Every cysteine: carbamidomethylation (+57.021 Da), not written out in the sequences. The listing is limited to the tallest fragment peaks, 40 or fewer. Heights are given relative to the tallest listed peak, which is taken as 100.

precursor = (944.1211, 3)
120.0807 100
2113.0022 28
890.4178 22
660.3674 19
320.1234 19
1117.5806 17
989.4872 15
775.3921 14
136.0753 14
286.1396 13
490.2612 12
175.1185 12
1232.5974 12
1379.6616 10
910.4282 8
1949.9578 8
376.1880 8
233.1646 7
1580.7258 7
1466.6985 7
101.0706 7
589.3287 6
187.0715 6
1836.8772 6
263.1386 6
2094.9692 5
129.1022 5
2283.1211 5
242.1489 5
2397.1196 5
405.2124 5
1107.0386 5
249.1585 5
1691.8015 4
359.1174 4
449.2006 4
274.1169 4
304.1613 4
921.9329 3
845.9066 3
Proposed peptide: GDFLDAVYLQQNSFDKVDDAVSVER, firm, 99%
Formula: C124H188N32O44
Calculated mass: 2829.3457 Da
Error: -1.5 ppm
Matched intensity: 86%
Backbone bonds with an ion: 16 of 24
From protein: V-type ATP synthase alpha chain (atpA, A0AA87NS60)
Residues whose order the peaks leave open: G1-F3, L4-D5, A6-V7, Q10-N12, S13-F14, S22-V23
Fragment assignments: 101.0706 is Imm-Q, 120.0807 is Imm-F, 136.0753 is Imm-Y, 175.1185 is y1, 187.0715 is DA internal, 242.1489 is LQ internal, 263.1386 is VY internal, 286.1396 is DAV internal, 304.1613 is y2, 320.1234 is b3, 376.1880 is DFL internal, 405.2124 is YLQ internal, 449.2006 is DAVY internal, 490.2612 is y4, 589.3287 is y5, 660.3674 is y6, 775.3921 is y7, 845.9066 is y15-H2O^2+, 890.4178 is y8, 910.4282 is y16-NH3^2+, 989.4872 is y9, 1117.5806 is y10, 1232.5974 is y11, 1466.6985 is y13, 1836.8772 is y16, 1949.9578 is y17, 2113.0022 is y18, 2283.1211 is y20

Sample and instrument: Experimental condition: material: cell pellet. Enzyme: trypsin. Instrument: Q Exactive.